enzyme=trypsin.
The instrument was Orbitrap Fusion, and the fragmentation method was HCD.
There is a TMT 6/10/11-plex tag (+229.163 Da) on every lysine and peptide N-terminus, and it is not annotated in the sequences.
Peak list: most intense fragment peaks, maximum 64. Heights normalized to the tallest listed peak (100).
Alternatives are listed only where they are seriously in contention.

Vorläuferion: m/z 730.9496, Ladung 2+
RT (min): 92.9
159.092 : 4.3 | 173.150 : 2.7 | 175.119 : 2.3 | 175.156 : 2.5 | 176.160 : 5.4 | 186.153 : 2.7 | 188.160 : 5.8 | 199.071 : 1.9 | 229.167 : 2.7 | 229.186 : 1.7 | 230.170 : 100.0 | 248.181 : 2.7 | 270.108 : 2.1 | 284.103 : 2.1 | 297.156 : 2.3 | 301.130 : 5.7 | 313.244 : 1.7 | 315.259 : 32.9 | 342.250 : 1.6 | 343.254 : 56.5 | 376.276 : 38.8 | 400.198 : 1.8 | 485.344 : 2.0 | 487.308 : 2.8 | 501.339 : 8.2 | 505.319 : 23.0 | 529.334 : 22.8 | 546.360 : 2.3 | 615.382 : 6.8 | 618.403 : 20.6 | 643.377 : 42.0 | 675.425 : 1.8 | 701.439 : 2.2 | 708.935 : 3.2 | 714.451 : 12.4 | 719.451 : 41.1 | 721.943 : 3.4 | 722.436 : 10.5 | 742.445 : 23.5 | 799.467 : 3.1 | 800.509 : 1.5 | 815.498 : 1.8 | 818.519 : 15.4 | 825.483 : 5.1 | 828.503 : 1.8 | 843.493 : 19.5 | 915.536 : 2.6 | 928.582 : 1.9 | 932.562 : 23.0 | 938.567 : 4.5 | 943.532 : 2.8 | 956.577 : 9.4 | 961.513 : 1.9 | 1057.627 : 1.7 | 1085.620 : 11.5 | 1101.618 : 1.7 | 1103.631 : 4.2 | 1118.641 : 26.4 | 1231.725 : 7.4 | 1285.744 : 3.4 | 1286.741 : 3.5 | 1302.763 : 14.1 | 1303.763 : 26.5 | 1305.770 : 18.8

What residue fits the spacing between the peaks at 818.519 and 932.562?
The observed gap, 114.043, agrees with the residue mass of asparagine (N), 114.043.

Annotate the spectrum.
ion	m/z
y1 +K	376.276
y2 +E	505.319
y3 +L	618.403
y4 +T	719.451
y5 +V	818.519
y6 +N	932.562
y7 +W	1118.641
b1 +L	343.254
b2 +W	529.334
b3 +N	643.377
b4 +V	742.445
b5 +T	843.493
b6 +L	956.577
b7 +E	1085.620
y2-18	487.308
y4-18	701.439
y5-18	800.509
y6-17	915.536
y7-17	1101.618
b5-18	825.483
b6-18	938.567
a1	315.259
a2	501.339
a3	615.382
a4	714.451
a5	815.498
a6	928.582
a7	1057.627
parent-18(2+)	721.943
parent-17(2+)	722.436
internal WN	301.130
internal WNV	400.198
imm(W)	159.092
intact tag	230.170

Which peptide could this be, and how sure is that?
LWNVTLEK - almost certain